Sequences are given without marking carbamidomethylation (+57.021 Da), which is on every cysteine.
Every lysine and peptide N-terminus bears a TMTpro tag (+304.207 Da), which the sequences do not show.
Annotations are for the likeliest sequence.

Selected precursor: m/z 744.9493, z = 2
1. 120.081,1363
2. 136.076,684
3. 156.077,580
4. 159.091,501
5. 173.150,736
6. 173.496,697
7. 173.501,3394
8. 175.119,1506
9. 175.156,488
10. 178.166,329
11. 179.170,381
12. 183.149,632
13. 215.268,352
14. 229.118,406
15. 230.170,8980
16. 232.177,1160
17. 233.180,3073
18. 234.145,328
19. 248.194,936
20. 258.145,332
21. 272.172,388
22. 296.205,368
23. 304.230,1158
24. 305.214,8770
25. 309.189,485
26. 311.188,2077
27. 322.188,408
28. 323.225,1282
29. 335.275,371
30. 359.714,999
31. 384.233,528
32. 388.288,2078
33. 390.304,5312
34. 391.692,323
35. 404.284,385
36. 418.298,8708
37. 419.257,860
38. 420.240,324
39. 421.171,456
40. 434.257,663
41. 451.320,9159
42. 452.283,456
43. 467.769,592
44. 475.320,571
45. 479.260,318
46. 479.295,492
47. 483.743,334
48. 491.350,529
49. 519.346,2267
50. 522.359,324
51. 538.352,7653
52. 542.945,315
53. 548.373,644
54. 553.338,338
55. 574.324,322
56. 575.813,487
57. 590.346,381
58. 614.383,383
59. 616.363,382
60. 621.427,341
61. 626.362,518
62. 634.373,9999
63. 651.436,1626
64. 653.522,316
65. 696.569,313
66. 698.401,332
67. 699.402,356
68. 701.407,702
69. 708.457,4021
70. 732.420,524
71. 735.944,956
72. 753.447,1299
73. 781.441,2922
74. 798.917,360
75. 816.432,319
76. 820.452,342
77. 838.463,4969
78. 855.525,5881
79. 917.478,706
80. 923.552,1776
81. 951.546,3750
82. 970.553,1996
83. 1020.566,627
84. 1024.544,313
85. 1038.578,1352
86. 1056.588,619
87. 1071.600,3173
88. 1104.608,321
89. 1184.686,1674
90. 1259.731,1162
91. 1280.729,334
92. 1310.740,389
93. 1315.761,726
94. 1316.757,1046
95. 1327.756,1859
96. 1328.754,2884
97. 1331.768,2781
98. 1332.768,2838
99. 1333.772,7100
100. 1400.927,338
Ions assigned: 120.081 immonium F | 258.145 int(GLS) | 305.214 cleaved tag | 390.304 a1 | 418.298 b1 | 419.257 y5-H2O++ | 421.171 int(TDFG) | 451.320 y1 | 491.350 a2 | 519.346 b2 | 538.352 y2 | 616.363 b3-H2O | 634.373 b3 | 651.436 y3 | 708.457 y4 | 735.944 parent-H2O++ | 753.447 a4 | 781.441 b4 | 820.452 b5-H2O | 838.463 b5 | 855.525 y5 | 923.552 a6 | 951.546 b6 | 970.553 y6 | 1020.566 b7-H2O | 1038.578 b7 | 1071.600 y7
Hits:
#1 LTDFGLSK, probability 55%
#2 ITDFGLSK, probability 40%
I/L variants: identical fragment masses.
Neutral mass: 1487.884 Da

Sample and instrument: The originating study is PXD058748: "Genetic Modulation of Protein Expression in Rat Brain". Species sampled: Rattus norvegicus. Recorded for this sample: material: whole brain. Proteolytic enzyme: trypsin. The measurements used Orbitrap Fusion as the mass spectrometer and HCD for fragmentation.